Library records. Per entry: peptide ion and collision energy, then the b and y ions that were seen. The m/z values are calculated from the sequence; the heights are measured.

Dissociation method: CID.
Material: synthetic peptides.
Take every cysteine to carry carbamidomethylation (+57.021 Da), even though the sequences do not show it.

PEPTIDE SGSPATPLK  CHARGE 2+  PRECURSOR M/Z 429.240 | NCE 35
145.061, 115 (b2)
147.113, 105 (y1)
232.093, 450 (b3)
260.197, 24 (y2)
265.171, 34 (y5++)
313.697, 807 (y6++)
329.146, 24 (b4)
357.213, 876 (y7++)
357.250, 876 (y3)
385.724, 20 (y8++)
400.183, 73 (b5)
458.297, 101 (y4)
501.230, 145 (b6)
529.334, 180 (y5)
598.283, 24 (b7)
626.387, 999 (y6)
711.367, 147 (b8)
713.419, 113 (y7)
770.441, 18 (y8)

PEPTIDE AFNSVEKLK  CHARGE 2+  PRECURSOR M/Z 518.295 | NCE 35
147.113, 11 (y1)
219.113, 219 (b2)
259.171, 9 (y4++)
260.197, 115 (y2)
308.705, 2 (y5++)
333.156, 85 (b3)
352.221, 17 (y6++)
388.292, 280 (y3)
409.243, 673 (y7++)
420.188, 94 (b4)
445.243, 7 (b8++)
482.777, 397 (y8++)
616.403, 260 (y5)
648.299, 85 (b6)
703.435, 486 (y6)
776.394, 49 (b7)
817.478, 999 (y7)
889.478, 374 (b8)
964.546, 8 (y8)

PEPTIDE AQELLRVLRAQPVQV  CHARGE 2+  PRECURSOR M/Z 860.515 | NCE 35
246.145, 19 (y2)
329.146, 74 (b3)
345.213, 13 (y3)
399.235, 4 (y7++)
405.745, 4 (b7++)
442.230, 284 (b4)
442.266, 284 (y4)
455.777, 6 (y8++)
462.287, 20 (b8++)
505.311, 3 (y9++)
540.338, 132 (b9++)
555.314, 42 (b5)
570.325, 34 (y5)
575.856, 83 (b10++)
583.362, 57 (y10++)
639.886, 445 (b11++)
639.904, 445 (y11++)
641.362, 24 (y6)
688.412, 91 (b12++)
696.446, 736 (y12++)
711.415, 232 (b6)
737.946, 205 (b13++)
760.967, 122 (y13++)
797.463, 199 (y7)
801.976, 999 (b14++)
824.996, 38 (y14++)
910.547, 314 (y8)
923.567, 241 (b8)
1009.615, 427 (y9)
1079.668, 92 (b9)
1150.705, 70 (b10)
1165.716, 27 (y10)
1278.764, 42 (b11)
1278.800, 42 (y11)
1375.817, 37 (b12)
1391.885, 6 (y12)
1474.885, 6 (b13)
1520.927, 3 (y13)

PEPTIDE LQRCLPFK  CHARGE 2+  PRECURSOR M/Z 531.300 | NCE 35
242.150, 24 (b2)
279.644, 8 (b4++)
294.181, 56 (y2)
336.187, 22 (b5++)
384.713, 99 (b6++)
391.234, 590 (y3)
398.251, 70 (b3)
410.729, 41 (y6++)
458.247, 59 (b7++)
474.758, 112 (y7++)
504.318, 66 (y4)
558.282, 99 (b4)
664.349, 62 (y5)
671.366, 999 (b5)
768.419, 49 (b6)
820.450, 104 (y6)
915.487, 685 (b7)
948.508, 24 (y7)

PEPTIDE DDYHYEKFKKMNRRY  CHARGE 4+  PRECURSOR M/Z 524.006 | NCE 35
165.433, 1 (y3+++)
182.081, 2 (y1)
203.447, 18 (y4+++)
231.061, 25 (b2)
247.127, 1 (y5+++)
247.645, 2 (y3++)
266.095, 1 (b4++)
304.667, 2 (y4++)
332.524, 4 (y7+++)
338.182, 3 (y2)
370.187, 18 (y5++)
381.547, 94 (y8+++)
394.124, 2 (b3)
409.521, 2 (b9+++)
412.148, 6 (b6++)
424.245, 191 (y9+++)
434.235, 50 (y6++)
452.219, 1 (b10+++)
467.259, 999 (y10+++)
495.899, 446 (b11+++)
498.282, 185 (y7++)
521.614, 1 (y11+++)
531.183, 15 (b4)
533.914, 1 (b12+++)
549.730, 16 (b8++)
571.816, 143 (y8++)
585.947, 6 (b13+++)
608.326, 3 (y4)
613.777, 7 (b9++)
635.864, 129 (y9++)
637.981, 29 (b14+++)
659.997, 75 (y14+++)
694.247, 14 (b5)
700.385, 76 (y10++)
739.367, 1 (y5)
743.345, 2 (b11++)
781.917, 129 (y11++)
800.367, 1 (b12++)
823.289, 53 (b6)
850.446, 8 (y12++)
867.462, 1 (y6)
878.417, 1 (b13++)
951.384, 8 (b7)
995.557, 1 (y7)
1098.453, 1 (b8)

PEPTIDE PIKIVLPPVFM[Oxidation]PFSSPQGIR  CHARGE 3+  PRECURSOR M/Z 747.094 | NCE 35
211.144, 1 (b2)
237.145, 1 (y4++)
276.199, 2 (b5++)
285.672, 9 (y5++)
288.203, 5 (y2)
329.188, 4 (y6++)
339.239, 18 (b3)
345.224, 10 (y3)
381.268, 2 (b7++)
429.794, 10 (b8++)
452.323, 16 (b4)
473.283, 10 (y4)
479.328, 36 (b9++)
494.764, 327 (y9++)
551.392, 65 (b5)
552.863, 63 (b10++)
568.282, 137 (y10++)
570.336, 171 (y5)
626.380, 258 (b11++)
641.816, 178 (y11++)
657.368, 99 (y6)
664.476, 590 (b6)
674.907, 20 (b12++)
691.350, 20 (y12++)
744.400, 2 (y7)
761.528, 24 (b7)
788.403, 999 (y14++)
835.473, 33 (b15++)
844.945, 117 (y15++)
858.581, 6 (b8)
883.999, 4 (b16++)
891.468, 59 (y8)
894.479, 87 (y16++)
951.021, 12 (y17++)
957.650, 184 (b9)
976.539, 7 (b18++)
988.521, 755 (y9)
1015.069, 30 (y18++)
1033.081, 42 (b19++)
1071.611, 6 (y19++)
1104.718, 65 (b10)
1135.556, 33 (y10)
1251.753, 124 (b11)
1282.625, 17 (y11)
1348.806, 1 (b12)
1381.693, 3 (y12)
1478.746, 3 (y13)
1787.951, 1 (y16)

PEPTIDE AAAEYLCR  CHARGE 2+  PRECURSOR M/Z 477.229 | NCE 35
143.081, 69 (b2)
175.119, 62 (y1)
214.119, 149 (b3)
306.152, 19 (y4++)
335.150, 559 (y2)
343.161, 319 (b4)
406.192, 605 (y6++)
441.711, 94 (y7++)
448.234, 592 (y3)
506.225, 276 (b5)
611.297, 999 (y4)
619.309, 350 (b6)
740.340, 413 (y5)
779.339, 89 (b7)
811.377, 526 (y6)
882.414, 12 (y7)

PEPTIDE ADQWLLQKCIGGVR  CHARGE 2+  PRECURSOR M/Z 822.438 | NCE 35
274.187, 5 (y2)
315.130, 98 (b3)
331.209, 35 (y3)
388.230, 181 (y4)
395.224, 12 (y7++)
459.253, 4 (y8++)
492.269, 5 (b8++)
501.209, 322 (b4)
501.314, 322 (y5)
515.795, 39 (y9++)
572.284, 84 (b9++)
572.337, 84 (y10++)
614.293, 228 (b5)
628.826, 4 (b10++)
657.337, 40 (b11++)
661.345, 760 (y6)
665.377, 249 (y11++)
685.848, 6 (b12++)
727.377, 183 (b6)
729.406, 898 (y12++)
735.382, 9 (b13++)
786.919, 76 (y13++)
789.440, 698 (y7)
855.436, 88 (b7)
917.499, 851 (y8)
983.531, 21 (b8)
1030.583, 999 (y9)
1143.562, 497 (b9)
1143.667, 497 (y10)
1256.646, 77 (b10)
1313.667, 14 (b11)
1329.746, 90 (y11)
1370.688, 8 (b12)
1457.805, 4 (y12)
1469.757, 51 (b13)
1572.832, 1 (y13)

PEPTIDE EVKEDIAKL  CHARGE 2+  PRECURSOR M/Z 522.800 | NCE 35
222.663, 3 (y4++)
229.118, 46 (b2)
260.197, 198 (y2)
280.176, 28 (y5++)
301.145, 7 (b5++)
331.234, 121 (y3)
344.697, 5 (y6++)
357.213, 33 (b3)
393.206, 21 (b7++)
408.745, 324 (y7++)
444.318, 483 (y4)
457.253, 529 (b8++)
458.279, 999 (y8++)
486.256, 76 (b4)
559.345, 112 (y5)
601.283, 206 (b5)
688.388, 248 (y6)
714.367, 65 (b6)
785.404, 208 (b7)
816.483, 179 (y7)
913.499, 63 (b8)
915.551, 5 (y8)

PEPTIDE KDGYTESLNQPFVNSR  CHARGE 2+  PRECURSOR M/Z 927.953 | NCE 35
262.151, 88 (y2)
301.151, 27 (b3)
376.194, 125 (y3)
464.214, 208 (b4)
475.262, 101 (y4)
481.246, 93 (y8++)
565.262, 36 (b5)
568.765, 999 (b10++)
581.304, 96 (y10++)
617.291, 72 (b11++)
622.331, 394 (y5)
694.304, 340 (b6)
696.349, 413 (y12++)
719.383, 838 (y6)
740.359, 475 (b13++)
777.881, 156 (y13++)
781.336, 289 (b7)
797.381, 279 (b14++)
806.392, 133 (y14++)
847.442, 527 (y7)
863.905, 486 (y15++)
894.420, 296 (b8)
961.485, 301 (y8)
1008.463, 164 (b9)
1074.569, 85 (y9)
1136.522, 301 (b10)
1161.601, 417 (y10)
1233.575, 76 (b11)
1290.644, 108 (y11)
1380.643, 27 (b12)
1391.691, 126 (y12)
1479.711, 171 (b13)
1593.754, 92 (b14)
1611.776, 146 (y14)
1680.786, 94 (b15)
1726.803, 98 (y15)

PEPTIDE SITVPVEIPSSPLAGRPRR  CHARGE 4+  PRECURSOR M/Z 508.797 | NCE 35
166.114, 1 (y2++)
175.119, 3 (y1)
195.463, 1 (y4+++)
201.123, 49 (b2)
214.470, 1 (y5+++)
238.149, 1 (y6+++)
302.171, 15 (b3)
308.195, 1 (y8+++)
321.201, 1 (y5++)
331.220, 2 (y2)
366.216, 1 (y10+++)
398.567, 159 (y11+++)
401.239, 39 (b4)
413.262, 3 (y7++)
428.273, 4 (y3)
436.262, 23 (y12+++)
461.788, 7 (y8++)
479.276, 12 (y13+++)
498.292, 12 (b5)
544.650, 999 (y15+++)
548.820, 9 (y10++)
577.672, 76 (y16+++)
584.374, 4 (y4)
597.347, 202 (y11++)
597.361, 202 (b6)
641.395, 11 (y5)
649.050, 14 (y18+++)
653.889, 10 (y12++)
712.432, 3 (y6)
718.410, 19 (y13++)
726.403, 24 (b7)
767.944, 2 (y14++)
816.471, 27 (y15++)
825.517, 1 (y7)
839.487, 4 (b8)
851.480, 1 (b17++)
916.529, 1 (y17++)
929.531, 1 (b18++)
973.071, 1 (y18++)

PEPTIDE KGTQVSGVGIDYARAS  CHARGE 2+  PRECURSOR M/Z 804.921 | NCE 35
287.171, 20 (b3)
333.188, 28 (y3)
379.214, 3 (b8++)
404.225, 57 (y4)
407.725, 2 (b9++)
415.230, 19 (b4)
464.267, 2 (b10++)
476.248, 6 (y9++)
514.298, 110 (b5)
521.780, 10 (b11++)
548.275, 10 (y11++)
567.289, 954 (y5)
601.330, 62 (b6)
603.312, 9 (b12++)
638.830, 3 (b13++)
658.352, 58 (b7)
661.839, 7 (y13++)
682.315, 343 (y6)
712.362, 35 (y14++)
716.881, 281 (b14++)
740.873, 74 (y15++)
752.399, 306 (b15++)
757.420, 268 (b8)
814.442, 14 (b9)
852.421, 717 (y8)
927.526, 133 (b10)
951.489, 141 (y9)
1008.511, 409 (y10)
1042.553, 759 (b11)
1095.543, 999 (y11)
1194.611, 285 (y12)
1205.616, 35 (b12)
1276.653, 34 (b13)
1322.670, 57 (y13)
1423.718, 54 (y14)
1432.754, 1 (b14)
1480.739, 202 (y15)

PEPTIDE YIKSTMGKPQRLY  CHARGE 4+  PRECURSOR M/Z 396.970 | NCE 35
182.081, 141 (y1)
203.128, 4 (b3++)
226.137, 6 (y3++)
277.155, 74 (b2)
290.166, 7 (y4++)
295.165, 4 (y2)
297.168, 37 (b5++)
303.834, 9 (b8+++)
331.516, 106 (y8+++)
336.185, 35 (b9+++)
338.692, 75 (y5++)
362.689, 22 (b6++)
365.199, 34 (y9+++)
402.740, 22 (y6++)
405.250, 7 (b3)
430.904, 620 (b11+++)
431.251, 620 (y7++)
436.908, 885 (y11+++)
451.266, 6 (y3)
455.247, 58 (b8++)
468.599, 200 (b12+++)
474.603, 999 (y12+++)
492.282, 54 (b4)
496.771, 357 (y8++)
503.773, 175 (b9++)
547.295, 55 (y9++)
579.325, 3 (y4)
590.811, 250 (y10++)
593.329, 31 (b5)
654.858, 9 (y11++)
676.378, 84 (y5)
711.400, 1 (y12++)
781.391, 2 (b7)
804.473, 1 (y6)
861.494, 3 (y7)

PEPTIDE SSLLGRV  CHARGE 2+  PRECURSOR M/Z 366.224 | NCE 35
118.086, 17 (y1)
175.071, 228 (b2)
274.187, 18 (y2)
279.192, 364 (y5++)
288.155, 304 (b3)
307.685, 54 (b6++)
322.708, 23 (y6++)
331.209, 999 (y3)
401.239, 526 (b4)
444.293, 813 (y4)
458.261, 9 (b5)
557.377, 636 (y5)
614.362, 80 (b6)
644.409, 12 (y6)